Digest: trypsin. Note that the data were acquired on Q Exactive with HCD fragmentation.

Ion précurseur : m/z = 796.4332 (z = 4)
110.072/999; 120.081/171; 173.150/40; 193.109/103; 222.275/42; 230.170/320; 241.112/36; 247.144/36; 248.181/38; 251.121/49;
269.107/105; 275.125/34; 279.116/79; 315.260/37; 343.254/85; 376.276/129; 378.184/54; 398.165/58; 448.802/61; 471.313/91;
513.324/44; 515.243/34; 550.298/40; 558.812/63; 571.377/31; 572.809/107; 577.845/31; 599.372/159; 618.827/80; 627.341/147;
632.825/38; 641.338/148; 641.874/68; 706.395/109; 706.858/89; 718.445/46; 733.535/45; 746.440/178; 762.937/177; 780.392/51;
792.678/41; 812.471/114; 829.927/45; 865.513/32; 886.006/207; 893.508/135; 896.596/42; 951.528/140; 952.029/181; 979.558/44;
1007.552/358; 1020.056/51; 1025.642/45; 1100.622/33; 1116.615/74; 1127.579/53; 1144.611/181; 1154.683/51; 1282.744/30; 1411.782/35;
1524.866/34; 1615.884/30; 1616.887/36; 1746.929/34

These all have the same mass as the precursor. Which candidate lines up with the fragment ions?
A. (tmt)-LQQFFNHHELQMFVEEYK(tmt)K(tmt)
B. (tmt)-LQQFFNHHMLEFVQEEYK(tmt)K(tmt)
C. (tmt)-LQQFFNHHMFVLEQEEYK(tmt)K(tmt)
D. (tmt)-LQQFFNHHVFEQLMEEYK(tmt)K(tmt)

Final answer: C, (tmt)-LQQFFNHHMFVLEQEEYK(tmt)K(tmt). Matched b and y ions stand at 19 for A, 23 for B, 30 for C and 19 for D.

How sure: 99%
Fragment assignments: 110.072: imm H | 1007.552: b6 | 230.170: intact tag | 886.006: y10++ | 952.029: y11++ isotope | 1144.611: b7 | 746.440: b4 | 762.937: y8++ | 120.081: imm F | 599.372: b3 | 641.338: b8++ | 951.528: y11++ | 893.508: b5 | 376.276: y1 | 812.471: y9++ | 706.395: y7++ | 572.809: b7++ | 269.107: internal HM | 471.313: b2 | 706.858: b9++ | 343.254: b1 | 279.116: internal MF | 1116.615: a7 | 641.874: y6++ | 448.802: y3++ | 378.184: internal MFV | 1127.579: b7-NH3 | 1154.683: y5 | 1020.056: y12++ | 780.392: b10++ | 251.121: internal MF-CO | 718.445: a4 | 733.535: y2 | 829.927: b11++ | 1025.642: y4 | 979.558: a6 | 513.324: y4++ | 896.596: y3 | 632.825: b8-NH3++ | 315.260: a1 | 247.144: internal FV | 241.112: internal HM-CO | 1411.782: y7 | 275.125: internal HH | 515.243: internal HMFV | 1524.866: y8 | 865.513: a5 | 577.845: y5++ | 571.377: a3 | 1282.744: y6